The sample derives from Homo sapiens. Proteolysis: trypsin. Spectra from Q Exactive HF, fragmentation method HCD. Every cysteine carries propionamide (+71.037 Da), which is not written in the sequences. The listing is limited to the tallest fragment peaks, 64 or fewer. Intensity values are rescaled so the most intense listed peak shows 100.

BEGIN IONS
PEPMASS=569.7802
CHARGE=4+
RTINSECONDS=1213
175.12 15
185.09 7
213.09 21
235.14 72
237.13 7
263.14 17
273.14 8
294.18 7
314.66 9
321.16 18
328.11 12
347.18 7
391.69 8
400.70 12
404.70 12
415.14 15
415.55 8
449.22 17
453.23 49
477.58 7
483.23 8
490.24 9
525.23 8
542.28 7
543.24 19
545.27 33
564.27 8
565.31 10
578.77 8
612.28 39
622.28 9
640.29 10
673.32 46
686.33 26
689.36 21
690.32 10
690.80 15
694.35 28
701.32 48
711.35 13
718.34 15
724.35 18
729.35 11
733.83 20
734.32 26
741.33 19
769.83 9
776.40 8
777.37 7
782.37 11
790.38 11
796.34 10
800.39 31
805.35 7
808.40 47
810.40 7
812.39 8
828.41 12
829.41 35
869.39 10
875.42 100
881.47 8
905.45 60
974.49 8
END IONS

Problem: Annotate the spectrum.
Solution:
y2 321.16
y4 449.22
y5 612.28
y6 711.35
y7 808.40
y7++ 404.70
y8 905.45
y8++ 453.23
y13++ 724.35
y13+++ 483.23
b6 701.32
b7 829.41
b10++ 578.77
b11++ 622.28
b12++ 686.33
b13+++ 490.24
b2-NH3 237.13
b7-NH3 812.39
a6 673.32
int PPV 294.18
int PDD 328.11
int PDDS 415.14
int PDDSK 543.24
int PDDSKP 640.29

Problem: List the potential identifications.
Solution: {"RPMGQMKPDDSKPPVYGACK": 0.99}

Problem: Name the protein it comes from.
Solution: Fumarylacetoacetase (FAH, P16930), residues 175 to 194.

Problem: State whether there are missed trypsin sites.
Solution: No, none.